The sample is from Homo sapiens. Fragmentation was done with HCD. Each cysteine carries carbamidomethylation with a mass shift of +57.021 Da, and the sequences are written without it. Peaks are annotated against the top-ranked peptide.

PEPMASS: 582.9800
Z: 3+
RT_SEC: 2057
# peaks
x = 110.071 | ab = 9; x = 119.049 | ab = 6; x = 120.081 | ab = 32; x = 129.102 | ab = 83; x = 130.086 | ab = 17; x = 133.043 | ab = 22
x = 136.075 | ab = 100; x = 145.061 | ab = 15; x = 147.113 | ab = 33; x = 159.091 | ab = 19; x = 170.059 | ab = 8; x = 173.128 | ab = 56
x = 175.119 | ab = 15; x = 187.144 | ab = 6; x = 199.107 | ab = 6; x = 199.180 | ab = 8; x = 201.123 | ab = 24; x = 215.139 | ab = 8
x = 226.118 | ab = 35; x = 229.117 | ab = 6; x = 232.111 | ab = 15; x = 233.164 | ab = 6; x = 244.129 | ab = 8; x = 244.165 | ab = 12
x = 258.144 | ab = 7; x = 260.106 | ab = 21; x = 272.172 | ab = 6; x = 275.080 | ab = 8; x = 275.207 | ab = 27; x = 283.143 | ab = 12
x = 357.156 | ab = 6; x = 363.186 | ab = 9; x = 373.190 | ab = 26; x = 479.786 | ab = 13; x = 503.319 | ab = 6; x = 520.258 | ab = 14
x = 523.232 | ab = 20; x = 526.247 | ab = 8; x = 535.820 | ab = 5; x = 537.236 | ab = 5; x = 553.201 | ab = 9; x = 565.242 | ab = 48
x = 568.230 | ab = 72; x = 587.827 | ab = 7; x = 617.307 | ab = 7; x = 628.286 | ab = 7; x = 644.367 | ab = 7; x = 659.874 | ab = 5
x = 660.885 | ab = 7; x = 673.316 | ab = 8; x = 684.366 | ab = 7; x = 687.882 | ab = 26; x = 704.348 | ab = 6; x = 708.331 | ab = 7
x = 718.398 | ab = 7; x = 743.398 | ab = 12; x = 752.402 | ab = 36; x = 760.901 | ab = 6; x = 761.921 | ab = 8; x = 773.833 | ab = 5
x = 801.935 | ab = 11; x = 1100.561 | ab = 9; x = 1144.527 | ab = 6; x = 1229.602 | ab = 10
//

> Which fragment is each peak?
y1 +K (147.113) | y2 +K (275.207) | y4 +ID (503.319) | y8++ (479.786) | y10++ +TD (587.827) | y11++ +I (644.367) | y12++ +S (687.882) | y13++ +E (752.402) | y14++ +V (801.935) | b1 +(carb)-T (145.061) | b2 +V (244.129) | y1-H2O (129.102) | y1-NH3 (130.086) | y13-H2O++ (743.398) | b2-H2O (226.118)

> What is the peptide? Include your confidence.
- (carb)-TVESITDIRADIDKK (confident)

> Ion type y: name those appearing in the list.
y1, y2, y4, y8, y10, y11, y12, y13 and y14.

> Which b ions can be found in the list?
b1 and b2.

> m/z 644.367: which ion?
The annotation at m/z 644.367 is y11++, which stands for the last 11 residues (ITDIRADIDKK), charge 2+.

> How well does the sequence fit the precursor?
We calculate m/z 582.9793, so the error is +1.3 ppm.